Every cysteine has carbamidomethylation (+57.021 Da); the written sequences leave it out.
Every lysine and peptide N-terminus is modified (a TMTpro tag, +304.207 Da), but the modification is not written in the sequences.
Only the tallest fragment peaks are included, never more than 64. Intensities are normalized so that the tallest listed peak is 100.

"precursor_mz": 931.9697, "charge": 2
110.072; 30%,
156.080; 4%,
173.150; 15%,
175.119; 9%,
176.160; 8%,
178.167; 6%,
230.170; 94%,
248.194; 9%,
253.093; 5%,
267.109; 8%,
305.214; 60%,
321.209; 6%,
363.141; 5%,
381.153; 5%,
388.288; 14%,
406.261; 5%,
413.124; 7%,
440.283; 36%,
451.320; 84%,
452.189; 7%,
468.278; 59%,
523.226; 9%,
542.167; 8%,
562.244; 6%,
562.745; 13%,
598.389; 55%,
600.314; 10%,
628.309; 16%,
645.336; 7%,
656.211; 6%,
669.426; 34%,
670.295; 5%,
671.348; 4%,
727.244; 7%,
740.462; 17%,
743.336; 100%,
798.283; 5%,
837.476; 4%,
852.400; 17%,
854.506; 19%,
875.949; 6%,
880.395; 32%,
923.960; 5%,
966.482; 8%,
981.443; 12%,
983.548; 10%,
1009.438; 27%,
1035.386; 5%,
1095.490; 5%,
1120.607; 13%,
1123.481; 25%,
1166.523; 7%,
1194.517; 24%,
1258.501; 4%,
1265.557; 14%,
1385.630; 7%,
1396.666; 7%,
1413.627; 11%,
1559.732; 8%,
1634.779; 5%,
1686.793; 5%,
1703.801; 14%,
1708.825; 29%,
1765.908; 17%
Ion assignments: {"y1 +K": 451.320, "y2 +F": 598.389, "y3 +A": 669.426, "y4 +A": 740.462, "y5 +N": 854.506, "y6 +E": 983.548, "y7 +H": 1120.607, "b1 +Y": 468.278, "b2 +C": 628.309, "b3 +D": 743.336, "b4 +H": 880.395, "b5 +E": 1009.438, "b6 +N": 1123.481, "b6++": 562.244, "b7 +A": 1194.517, "b8 +A": 1265.557, "y5-NH3": 837.476, "a1": 440.283, "a2": 600.314, "a4": 852.400, "a5": 981.443, "a6": 1095.490, "a7": 1166.523, "internal-DH": 253.093, "internal-HE": 267.109, "internal-HEN-H2O": 363.141, "internal-HEN": 381.153, "internal-CDH": 413.124, "internal-HENA": 452.189, "internal-CDHE": 542.167, "immonium H": 110.072, "tag ion": 305.214}
First choice: YCDHENAAFK 0.99
Modifications: only the fixed ones | Calculated monoisotopic mass: 1861.9278 Da | Precursor mass error: -1.6 ppm | Explained intensity: 68% | Cleavages seen: 9 of 9 | Neutral mass: 1861.925 Da | Order not fixed by the main ion series: none

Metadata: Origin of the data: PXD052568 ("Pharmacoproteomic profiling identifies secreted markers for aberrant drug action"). Source species: Homo sapiens. Recorded for this sample: strain: HepaRG. The sample was digested using trypsin.